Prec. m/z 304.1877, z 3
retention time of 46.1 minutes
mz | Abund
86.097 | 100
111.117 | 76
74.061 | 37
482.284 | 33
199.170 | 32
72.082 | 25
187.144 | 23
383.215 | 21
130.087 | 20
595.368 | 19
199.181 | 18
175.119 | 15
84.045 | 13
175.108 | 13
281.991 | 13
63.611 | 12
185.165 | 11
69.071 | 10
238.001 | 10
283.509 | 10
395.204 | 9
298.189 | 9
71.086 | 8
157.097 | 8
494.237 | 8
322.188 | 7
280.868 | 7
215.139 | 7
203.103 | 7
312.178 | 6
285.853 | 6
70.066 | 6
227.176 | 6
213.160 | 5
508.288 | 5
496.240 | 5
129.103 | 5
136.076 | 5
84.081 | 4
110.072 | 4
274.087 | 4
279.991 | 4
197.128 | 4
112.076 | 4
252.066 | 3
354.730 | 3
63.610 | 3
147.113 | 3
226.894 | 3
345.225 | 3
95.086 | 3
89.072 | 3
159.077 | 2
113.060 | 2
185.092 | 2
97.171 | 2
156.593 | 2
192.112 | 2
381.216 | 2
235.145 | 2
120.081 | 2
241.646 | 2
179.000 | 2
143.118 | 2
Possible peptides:
1. TTIIVAHR (prob. 99%)
PTMs: none | Molecular formula: C40H71N13O11 | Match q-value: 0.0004
Peak labels: immonium L/I at 86.097, a1 at 74.061, y4 at 482.284, immonium V at 72.082, internal TI-CO at 187.144, y3 at 383.215, y5 at 595.368, internal II-CO at 199.181, y1 at 175.119, a2 at 175.108, internal IV-CO at 185.165, y5++ at 298.189, internal TI at 215.139, b2 at 203.103, y2 at 312.178, internal II at 227.176, internal IV at 213.160, immonium H at 110.072, internal TI-H2O at 197.128, y6++ at 354.730, b2-H2O at 185.092, y2++ at 156.593, y3++ at 192.112, y4++ at 241.646

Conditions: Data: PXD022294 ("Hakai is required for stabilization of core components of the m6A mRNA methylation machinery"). The sample comes from Drosophila melanogaster. The sample: strain: S2R+; material: cells; genotype: control knockdown (lacZ dsRNA). Proteolytic enzyme: trypsin. Spectra from Q Exactive Plus, fragmentation method HCD.